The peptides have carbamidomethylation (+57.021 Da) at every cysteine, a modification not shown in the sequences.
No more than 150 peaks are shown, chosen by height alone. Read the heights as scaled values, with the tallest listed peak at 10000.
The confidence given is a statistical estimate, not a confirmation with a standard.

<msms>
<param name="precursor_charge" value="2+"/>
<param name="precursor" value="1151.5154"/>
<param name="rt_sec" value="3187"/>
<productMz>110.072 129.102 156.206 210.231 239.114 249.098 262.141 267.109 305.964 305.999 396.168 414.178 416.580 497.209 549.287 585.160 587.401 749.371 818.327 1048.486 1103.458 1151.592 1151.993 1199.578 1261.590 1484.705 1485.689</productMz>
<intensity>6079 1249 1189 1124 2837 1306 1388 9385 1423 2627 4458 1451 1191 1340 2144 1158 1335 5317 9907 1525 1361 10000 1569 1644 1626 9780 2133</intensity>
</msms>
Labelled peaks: 262.14 = y2 +DK; 549.29 = y5 +TSV; 749.37 = y7 +AE; 1199.58 = y11; 1484.71 = y14 +PGM; 267.11 = b2 +HE; 414.18 = b3 +F; 818.33 = b7; 1103.46 = b10 +PGM; 129.10 = y1-18; 249.10 = b2-18; 396.17 = b3-18; 497.21 = b4-18; 239.11 = a2; 110.07 = imm H
Interpretation: HEFTTSDPGMTYSVAETSVDK
Reliability: 0.90
Mods: none; Chemical formula: C98H148N24O38S; Intensity explained: 69%; Bond coverage: 7 of 20; Protein's organism: Clostridioides difficile; Precursor neutral mass: 2301.016 Da; Residues the ladder does not order: H1-E2, T4-D7, P8-M10, T11-V14, A15-E16, T17-V19, D20-K21

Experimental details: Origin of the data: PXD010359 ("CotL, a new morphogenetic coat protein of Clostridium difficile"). The sample was sourced from Clostridioides difficile 630. Spore protein pellets in 8 M urea/100 mM NH4HCO3, sonicated, reduced (TCEP), alkylated (iodoacetamide), digested with Lys-C then trypsin, C18 desalted; nLC-1000 coupled to Q Exactive HF, DDA. Sample conditions: strain: 630; material: spores; extract: total spore proteins, urea 8 M. Protein cleavage by trypsin. Spectra were acquired by HCD fragmentation; the instrument was Q Exactive HF.